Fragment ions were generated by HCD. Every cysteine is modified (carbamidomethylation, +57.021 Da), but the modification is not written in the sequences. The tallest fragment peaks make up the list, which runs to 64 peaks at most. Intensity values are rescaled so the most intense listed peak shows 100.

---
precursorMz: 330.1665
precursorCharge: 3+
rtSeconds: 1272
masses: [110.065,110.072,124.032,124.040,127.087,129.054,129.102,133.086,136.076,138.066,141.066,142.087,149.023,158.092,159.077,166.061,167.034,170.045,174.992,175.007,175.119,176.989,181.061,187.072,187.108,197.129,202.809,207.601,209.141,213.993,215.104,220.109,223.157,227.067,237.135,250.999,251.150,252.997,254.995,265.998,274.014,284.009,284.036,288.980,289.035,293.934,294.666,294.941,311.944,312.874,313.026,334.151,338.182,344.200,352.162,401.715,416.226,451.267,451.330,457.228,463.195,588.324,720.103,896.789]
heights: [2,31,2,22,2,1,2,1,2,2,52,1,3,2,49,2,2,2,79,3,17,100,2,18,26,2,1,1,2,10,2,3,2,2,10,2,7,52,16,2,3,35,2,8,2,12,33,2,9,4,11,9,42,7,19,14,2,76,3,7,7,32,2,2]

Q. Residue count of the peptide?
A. 8 amino acid residues.

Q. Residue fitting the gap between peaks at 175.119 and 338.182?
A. Between the peaks lies a gap of 163.063, matching tyrosine (Y), for which the residue mass is 163.063.

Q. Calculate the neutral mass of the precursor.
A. (m/z − 1.00728) × 3 = 987.478 Da.

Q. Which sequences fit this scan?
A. GEDVHLYR, probability 99%

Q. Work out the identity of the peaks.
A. 451.267 = y3, 159.077 = a2, 338.182 = y2, 294.666 = y4²⁺, 588.324 = y4, 110.072 = H immonium, 352.162 = internal DVH, 187.072 = b2, 175.119 = y1, 401.715 = y6²⁺, 457.228 = y7-H2O²⁺, 344.200 = y5²⁺, 158.092 = y1-NH3, 136.076 = Y immonium